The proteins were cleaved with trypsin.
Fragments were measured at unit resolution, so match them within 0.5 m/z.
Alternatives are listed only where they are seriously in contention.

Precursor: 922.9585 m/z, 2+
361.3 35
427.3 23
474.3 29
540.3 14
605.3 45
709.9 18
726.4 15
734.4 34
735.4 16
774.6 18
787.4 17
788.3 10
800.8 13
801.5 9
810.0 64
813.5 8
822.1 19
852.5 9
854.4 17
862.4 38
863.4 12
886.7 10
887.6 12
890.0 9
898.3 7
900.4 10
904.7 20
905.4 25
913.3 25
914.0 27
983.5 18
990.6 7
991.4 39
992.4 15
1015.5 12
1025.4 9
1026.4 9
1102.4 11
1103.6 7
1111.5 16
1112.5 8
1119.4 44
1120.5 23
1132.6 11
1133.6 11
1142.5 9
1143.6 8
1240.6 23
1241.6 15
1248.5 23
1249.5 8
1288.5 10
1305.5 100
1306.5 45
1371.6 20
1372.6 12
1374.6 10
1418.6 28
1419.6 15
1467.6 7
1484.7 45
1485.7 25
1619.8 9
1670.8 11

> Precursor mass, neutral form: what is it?
1843.902 Da, calculated as (m/z − 1.00728) × 2.

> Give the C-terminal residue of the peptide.
R, that is, arginine.

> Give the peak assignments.
361.3 [y3+ +GER], 474.3 [y4+ +L], 605.3 [y5+ +M], 734.4 [y6+ +E], 862.4 [y7+ +Q], 991.4 [y8+ +E], 1119.4 [y9+ +Q], 1248.5 [y10+ +E], 1305.5 [y11+ +G], 1418.6 [y12+ +L], 709.9 [y12++], 774.6 [y13++ +E], 810.0 [y14++ +A], 427.3 [b4+], 540.3 [b5+ +L], 726.4 [b7+ +GE], 854.4 [b8+ +Q], 983.5 [b9+ +E], 1111.5 [b10+ +Q], 1240.6 [b11+ +E], 1371.6 [b12+ +M], 1484.7 [b13+ +L], 1670.8 [b15+ +GE], 1102.4 [y9-NH3+], 1288.5 [y11-NH3+], 1467.6 [b13-NH3+], 914.0 [precursor-H2O++], 735.4 [y6+ iso1], 863.4 [y7+ iso1], 992.4 [y8+ iso1], 1103.6 [y9-NH3+ iso1], 1112.5 [b10+ iso1], 1120.5 [y9+ iso1], 1241.6 [b11+ iso1], 1249.5 [y10+ iso1], 1306.5 [y11+ iso1], 1372.6 [b12+ iso1], 1419.6 [y12+ iso1], 1485.7 [b13+ iso1]

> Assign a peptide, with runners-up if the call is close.
IIAELGEQEQEMLGER
Match confidence: almost certain

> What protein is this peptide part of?
Multiple inositol polyphosphate phosphatase 1 (A0A8W8MSQ0), residues 129 to 144 (shared; other genes: 2).

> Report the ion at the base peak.
The m/z 1305.5 peak is y11+, meaning the last 11 residues (GEQEQEMLGER), charge 1+.

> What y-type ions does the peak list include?
y3, y4, y5, y6, y7, y8, y9, y10, y11, y12, y13 and y14.